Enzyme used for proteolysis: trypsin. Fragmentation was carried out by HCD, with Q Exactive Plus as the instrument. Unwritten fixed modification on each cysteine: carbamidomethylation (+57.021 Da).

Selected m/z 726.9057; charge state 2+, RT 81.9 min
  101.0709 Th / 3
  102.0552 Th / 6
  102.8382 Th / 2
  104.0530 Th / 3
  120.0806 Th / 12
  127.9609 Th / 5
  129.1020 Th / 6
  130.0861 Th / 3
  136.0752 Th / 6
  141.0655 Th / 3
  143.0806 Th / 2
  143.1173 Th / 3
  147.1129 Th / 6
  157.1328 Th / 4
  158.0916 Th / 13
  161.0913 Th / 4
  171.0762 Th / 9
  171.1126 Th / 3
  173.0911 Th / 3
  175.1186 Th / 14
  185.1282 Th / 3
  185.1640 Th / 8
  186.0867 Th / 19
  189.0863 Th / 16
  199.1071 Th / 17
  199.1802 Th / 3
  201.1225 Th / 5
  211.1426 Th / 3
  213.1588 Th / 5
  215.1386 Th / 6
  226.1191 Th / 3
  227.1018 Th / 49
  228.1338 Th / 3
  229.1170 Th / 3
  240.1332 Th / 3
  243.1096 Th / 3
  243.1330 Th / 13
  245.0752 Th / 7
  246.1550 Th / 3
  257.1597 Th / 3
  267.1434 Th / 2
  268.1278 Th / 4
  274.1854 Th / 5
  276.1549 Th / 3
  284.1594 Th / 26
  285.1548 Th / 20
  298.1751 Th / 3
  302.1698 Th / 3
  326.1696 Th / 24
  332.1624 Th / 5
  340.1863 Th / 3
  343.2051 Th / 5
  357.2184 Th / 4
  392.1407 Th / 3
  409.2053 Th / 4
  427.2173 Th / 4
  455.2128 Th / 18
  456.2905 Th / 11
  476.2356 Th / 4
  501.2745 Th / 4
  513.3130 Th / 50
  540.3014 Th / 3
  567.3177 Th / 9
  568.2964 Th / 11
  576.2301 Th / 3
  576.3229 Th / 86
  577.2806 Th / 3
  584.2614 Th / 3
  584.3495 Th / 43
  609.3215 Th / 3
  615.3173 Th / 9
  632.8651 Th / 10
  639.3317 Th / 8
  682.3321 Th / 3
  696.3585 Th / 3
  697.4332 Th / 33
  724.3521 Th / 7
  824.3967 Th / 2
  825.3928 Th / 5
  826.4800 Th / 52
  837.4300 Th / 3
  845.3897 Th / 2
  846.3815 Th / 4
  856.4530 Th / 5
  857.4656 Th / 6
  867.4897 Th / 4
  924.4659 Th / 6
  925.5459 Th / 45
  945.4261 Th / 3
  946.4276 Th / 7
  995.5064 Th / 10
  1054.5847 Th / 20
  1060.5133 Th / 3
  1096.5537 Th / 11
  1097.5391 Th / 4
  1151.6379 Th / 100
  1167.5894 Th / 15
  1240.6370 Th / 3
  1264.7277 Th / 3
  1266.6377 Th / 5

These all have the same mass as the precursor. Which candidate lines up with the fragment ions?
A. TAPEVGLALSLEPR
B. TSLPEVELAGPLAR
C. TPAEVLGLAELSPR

Option B, TSLPEVELAGPLAR.

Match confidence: confident
Ion assignments: y1 at 175.12, y2 at 246.16, y4 at 456.29, y5 at 513.31, y6 at 584.35, y7 at 697.43, y8 at 826.48, y9 at 925.55, y10 at 1054.58, y11 at 1151.64, y11++ at 576.32, y12 at 1264.73, y12++ at 632.87, b2 at 189.09, b3 at 302.17, y1-NH3 at 158.09, y6-NH3 at 567.32, b2-H2O at 171.08, b3-H2O at 284.16, b6-H2O at 609.32, a2 at 161.09, LA-CO internal at 157.13, LA internal at 185.13, PE-CO internal at 199.11, SL internal at 201.12, LP internal at 211.14, EL-CO internal at 215.14, AGP internal at 226.12, PE internal at 227.10, EV internal at 229.12, EL internal at 243.13, SLP internal at 298.18, PEV internal at 326.17, LPE internal at 340.19, SLPE internal at 427.22, PEVE internal at 455.21, PEVEL internal at 568.30, PEVELA internal at 639.33, E immonium at 102.06